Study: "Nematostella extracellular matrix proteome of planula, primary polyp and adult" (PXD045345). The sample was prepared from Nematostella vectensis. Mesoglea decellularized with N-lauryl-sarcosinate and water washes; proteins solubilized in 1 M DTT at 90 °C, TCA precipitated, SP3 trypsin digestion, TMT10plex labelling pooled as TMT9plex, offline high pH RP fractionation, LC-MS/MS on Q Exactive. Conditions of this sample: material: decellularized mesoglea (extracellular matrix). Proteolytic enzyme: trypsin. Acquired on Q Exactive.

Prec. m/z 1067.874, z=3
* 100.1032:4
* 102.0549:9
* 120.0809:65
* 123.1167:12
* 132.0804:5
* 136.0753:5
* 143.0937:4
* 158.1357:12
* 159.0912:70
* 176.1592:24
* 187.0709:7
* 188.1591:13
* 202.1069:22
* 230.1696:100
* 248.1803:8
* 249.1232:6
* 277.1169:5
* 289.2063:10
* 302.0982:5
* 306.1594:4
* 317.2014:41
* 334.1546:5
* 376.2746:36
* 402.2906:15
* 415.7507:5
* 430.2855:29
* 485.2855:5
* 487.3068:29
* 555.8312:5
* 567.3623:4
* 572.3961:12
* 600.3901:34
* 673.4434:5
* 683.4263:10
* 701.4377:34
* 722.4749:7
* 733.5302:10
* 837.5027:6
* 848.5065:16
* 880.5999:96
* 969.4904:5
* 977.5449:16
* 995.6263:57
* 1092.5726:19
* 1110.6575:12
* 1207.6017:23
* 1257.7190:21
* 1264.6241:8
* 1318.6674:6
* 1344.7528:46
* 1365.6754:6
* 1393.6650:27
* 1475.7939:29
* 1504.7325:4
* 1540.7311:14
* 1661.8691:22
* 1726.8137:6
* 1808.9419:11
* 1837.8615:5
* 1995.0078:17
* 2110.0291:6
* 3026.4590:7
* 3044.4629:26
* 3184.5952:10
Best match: [TMT6plex]-SIGLTFEDDGEFWMSFDDFK[TMT6plex]K[TMT6plex]
Match probability: 99%
Competing matches: none
Calculated monoisotopic mass: 3200.5985 Da
Bonds covered: 20 of 20
Order not shown by the fragments: none
Interpreted peaks:
immonium E: 102.0549
immonium F: 120.0809
immonium W: 159.0912
int GE: 187.0709
whole tag: 230.1696
int TF: 249.1232
int FE: 277.1169
a1: 289.2063
int DGE: 302.0982
int FW-CO: 306.1594
b1: 317.2014
int FW: 334.1546
y1: 376.2746
a2: 402.2906
b2: 430.2855
b3: 487.3068
y5++: 555.8312
a4: 572.3961
b4: 600.3901
a5: 673.4434
b5-H2O: 683.4263
b5: 701.4377
y2: 733.5302
b6: 848.5065
y3: 880.5999
y11++: 969.4904
b7: 977.5449
y4: 995.6263
b8: 1092.5726
y5: 1110.6575
b9: 1207.6017
y6: 1257.7190
b10: 1264.6241
y7: 1344.7528
a11: 1365.6754
b11: 1393.6650
y8: 1475.7939
b12: 1540.7311
y9: 1661.8691
b13: 1726.8137
y10: 1808.9419
y12: 1995.0078
y13: 2110.0291